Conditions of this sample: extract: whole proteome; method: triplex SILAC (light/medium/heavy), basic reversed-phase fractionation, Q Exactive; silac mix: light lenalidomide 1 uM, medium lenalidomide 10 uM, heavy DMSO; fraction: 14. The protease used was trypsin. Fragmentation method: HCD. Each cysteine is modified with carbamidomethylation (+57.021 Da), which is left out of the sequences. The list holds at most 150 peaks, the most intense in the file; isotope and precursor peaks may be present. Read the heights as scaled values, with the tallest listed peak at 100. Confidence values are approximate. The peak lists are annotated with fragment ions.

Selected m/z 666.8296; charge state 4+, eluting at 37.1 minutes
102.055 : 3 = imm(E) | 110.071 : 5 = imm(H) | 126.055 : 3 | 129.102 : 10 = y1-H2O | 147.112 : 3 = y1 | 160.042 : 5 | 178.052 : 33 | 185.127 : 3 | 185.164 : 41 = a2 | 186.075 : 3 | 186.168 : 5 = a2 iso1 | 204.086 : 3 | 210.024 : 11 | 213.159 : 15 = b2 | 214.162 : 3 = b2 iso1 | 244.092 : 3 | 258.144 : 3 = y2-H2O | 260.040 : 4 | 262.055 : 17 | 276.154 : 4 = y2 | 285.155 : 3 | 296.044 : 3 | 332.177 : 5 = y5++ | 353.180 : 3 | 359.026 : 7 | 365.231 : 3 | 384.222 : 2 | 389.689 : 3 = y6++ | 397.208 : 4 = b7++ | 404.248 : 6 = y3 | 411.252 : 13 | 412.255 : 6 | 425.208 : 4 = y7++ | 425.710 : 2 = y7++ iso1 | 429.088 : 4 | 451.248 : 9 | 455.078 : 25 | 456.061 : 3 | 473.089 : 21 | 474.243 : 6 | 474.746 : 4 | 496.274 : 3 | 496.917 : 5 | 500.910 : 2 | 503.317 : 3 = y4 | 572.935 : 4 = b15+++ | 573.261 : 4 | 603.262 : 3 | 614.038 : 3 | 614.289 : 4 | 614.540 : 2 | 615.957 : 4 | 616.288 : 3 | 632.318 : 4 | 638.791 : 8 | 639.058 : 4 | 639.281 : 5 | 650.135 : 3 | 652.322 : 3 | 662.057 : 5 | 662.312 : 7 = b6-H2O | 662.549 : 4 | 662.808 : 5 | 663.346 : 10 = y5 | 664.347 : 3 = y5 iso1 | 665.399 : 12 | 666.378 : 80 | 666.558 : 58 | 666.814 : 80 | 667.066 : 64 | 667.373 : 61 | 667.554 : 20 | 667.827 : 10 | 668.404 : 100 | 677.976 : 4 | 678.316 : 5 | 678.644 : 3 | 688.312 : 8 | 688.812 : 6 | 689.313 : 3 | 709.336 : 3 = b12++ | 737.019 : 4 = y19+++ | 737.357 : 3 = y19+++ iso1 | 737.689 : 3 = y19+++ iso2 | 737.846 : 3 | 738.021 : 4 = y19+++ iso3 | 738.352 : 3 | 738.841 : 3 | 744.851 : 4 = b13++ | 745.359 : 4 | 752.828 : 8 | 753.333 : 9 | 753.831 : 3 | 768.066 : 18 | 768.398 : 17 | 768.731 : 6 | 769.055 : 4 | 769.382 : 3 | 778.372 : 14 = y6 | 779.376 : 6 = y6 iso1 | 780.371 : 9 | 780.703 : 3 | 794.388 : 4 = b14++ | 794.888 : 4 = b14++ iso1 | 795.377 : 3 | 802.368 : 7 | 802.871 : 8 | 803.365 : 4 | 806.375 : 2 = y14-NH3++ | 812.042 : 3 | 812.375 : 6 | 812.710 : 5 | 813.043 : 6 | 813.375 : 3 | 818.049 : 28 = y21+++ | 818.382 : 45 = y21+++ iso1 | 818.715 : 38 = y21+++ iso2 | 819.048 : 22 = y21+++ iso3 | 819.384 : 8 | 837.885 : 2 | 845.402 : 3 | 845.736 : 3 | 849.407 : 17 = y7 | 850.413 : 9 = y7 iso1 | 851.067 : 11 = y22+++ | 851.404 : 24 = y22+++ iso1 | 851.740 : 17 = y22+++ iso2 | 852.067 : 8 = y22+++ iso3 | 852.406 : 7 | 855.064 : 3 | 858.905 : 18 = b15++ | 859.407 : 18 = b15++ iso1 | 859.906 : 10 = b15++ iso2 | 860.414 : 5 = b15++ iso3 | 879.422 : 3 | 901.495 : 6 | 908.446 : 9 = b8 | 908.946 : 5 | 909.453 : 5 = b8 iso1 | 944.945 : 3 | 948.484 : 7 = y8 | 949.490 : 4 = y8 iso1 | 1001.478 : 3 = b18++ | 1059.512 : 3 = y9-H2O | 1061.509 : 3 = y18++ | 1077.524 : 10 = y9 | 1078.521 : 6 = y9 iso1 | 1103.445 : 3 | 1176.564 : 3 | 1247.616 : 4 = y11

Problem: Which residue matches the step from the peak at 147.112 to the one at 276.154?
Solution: With a residue mass of 129.043, glutamate (E) matches the gap of 129.042.

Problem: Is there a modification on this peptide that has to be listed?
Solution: No modification to report.

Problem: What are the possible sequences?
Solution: {"IVNESHLDKEHDAVEVADCVKEK": "99%"}